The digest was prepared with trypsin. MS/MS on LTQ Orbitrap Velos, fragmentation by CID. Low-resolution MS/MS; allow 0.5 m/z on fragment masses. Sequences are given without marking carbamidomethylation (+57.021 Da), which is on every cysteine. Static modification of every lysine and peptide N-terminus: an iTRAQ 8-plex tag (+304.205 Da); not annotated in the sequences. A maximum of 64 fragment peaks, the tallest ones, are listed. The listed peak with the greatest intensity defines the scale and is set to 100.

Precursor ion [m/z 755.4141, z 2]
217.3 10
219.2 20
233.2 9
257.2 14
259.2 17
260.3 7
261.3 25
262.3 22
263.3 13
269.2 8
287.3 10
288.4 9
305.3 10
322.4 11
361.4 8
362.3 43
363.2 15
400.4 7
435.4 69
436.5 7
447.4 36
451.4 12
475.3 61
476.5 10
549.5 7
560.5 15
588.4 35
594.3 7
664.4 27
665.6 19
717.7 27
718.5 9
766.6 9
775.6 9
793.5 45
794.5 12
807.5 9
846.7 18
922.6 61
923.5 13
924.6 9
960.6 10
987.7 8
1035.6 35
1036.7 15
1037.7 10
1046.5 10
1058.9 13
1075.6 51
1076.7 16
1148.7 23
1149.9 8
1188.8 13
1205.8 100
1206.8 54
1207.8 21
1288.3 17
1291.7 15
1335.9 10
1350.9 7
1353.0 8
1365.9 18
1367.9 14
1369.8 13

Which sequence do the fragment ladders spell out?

The precursor appears at m/z 755.4141 with charge 2+; its neutral mass is 1508.814 Da.

y ladder (C-terminus first), start = water + proton (19.018):
y2 322.4: +303.4 = a gap, perhaps F + R, or M(+15.99) + R
y3 435.4: +113.0 = L/I
y5 664.4: +229.0 = a gap, perhaps D + N, or Q + T
y6 793.5: +129.1 = E
y7 922.6: +129.1 = E
y8 1035.6: +113.0 = L/I
y9 1148.7: +113.1 = L/I
Between the last y ion and the whole peptide (MH+): 361.1 = G with the terminal +304.21

In the b series, reading runs from the N-terminus and begins at a proton (1.007):
b1 362.3: +361.3 = G with the terminal +304.21
b2 475.3: +113.0 = L/I
b3 588.4: +113.1 = L/I
b4 717.7: +129.3 = E
b5 846.7: +129.0 = E
b6 960.6: +113.9 = N
b7 1075.6: +115.0 = D
b8 1188.8: +113.2 = L/I
b9 1335.9: +147.1 = F
Remainder from the last b ion to MH+ minus water: 155.9 = R

Spectrum assigned to GLLEENDIFR (calc. 1508.814 Da). Caveat: nothing in these steps tells L from I.

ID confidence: 0.99
Labelled peaks: y2 at 322.4; y3 at 435.4; y5 at 664.4; y6 at 793.5; y7 at 922.6; y8 at 1035.6; y9 at 1148.7; b1 at 362.3; b2 at 475.3; b3 at 588.4; b4 at 717.7; b5 at 846.7; b6 at 960.6; b7 at 1075.6; b8 at 1188.8; b9 at 1335.9; y2-NH3 at 305.3; a2 at 447.4; a3 at 560.5; b1 13C at 363.2; y3 13C at 436.5; b2 13C at 476.5; b4 13C at 718.5; y6 13C at 794.5; y7 13C at 923.5; y8 13C at 1036.7; b7 13C at 1076.7; y9 13C at 1149.9